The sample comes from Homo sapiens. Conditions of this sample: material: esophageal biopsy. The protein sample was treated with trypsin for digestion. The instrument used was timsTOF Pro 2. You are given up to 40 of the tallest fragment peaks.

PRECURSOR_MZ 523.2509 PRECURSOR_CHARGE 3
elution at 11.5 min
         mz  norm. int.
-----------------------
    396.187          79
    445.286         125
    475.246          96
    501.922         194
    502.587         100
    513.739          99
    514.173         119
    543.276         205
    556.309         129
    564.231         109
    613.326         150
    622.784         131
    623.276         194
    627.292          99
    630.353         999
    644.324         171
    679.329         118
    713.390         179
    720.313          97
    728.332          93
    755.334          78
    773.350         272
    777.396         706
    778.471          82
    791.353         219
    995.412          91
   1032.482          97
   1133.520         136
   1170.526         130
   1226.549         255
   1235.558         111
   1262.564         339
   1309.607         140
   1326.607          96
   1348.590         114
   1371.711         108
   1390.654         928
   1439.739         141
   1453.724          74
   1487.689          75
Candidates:
1) LKEGDTM[+15.9949]M[+15.9949]GQQVAK 0.90
Modifications: oxidation on M7 and oxidation on M8
Formula: C63H110N18O24S2
Intensity explained: 64%
Source protein: Prostaglandin reductase 1 (PTGR1, Q14914)
Position in protein: 57-70
Protein's organism: Homo sapiens
Peak annotations: 396.187 = b7++ | 501.922 = parent-CH4SO+++ | 543.276 = b5+ | 556.309 = y5-NH3+ | 613.326 = y6-NH3+ | 627.292 = b6-NH3+ | 630.353 = y6+ | 644.324 = b6+ | 713.390 = y7-CH4SO+ | 773.350 = b7-H2O+ | 777.396 = y7+ | 791.353 = b7+ | 995.412 = b9+ | 1133.520 = y11-CH4SO+ | 1262.564 = y12-CH4SO+ | 1390.654 = y13-CH4SO+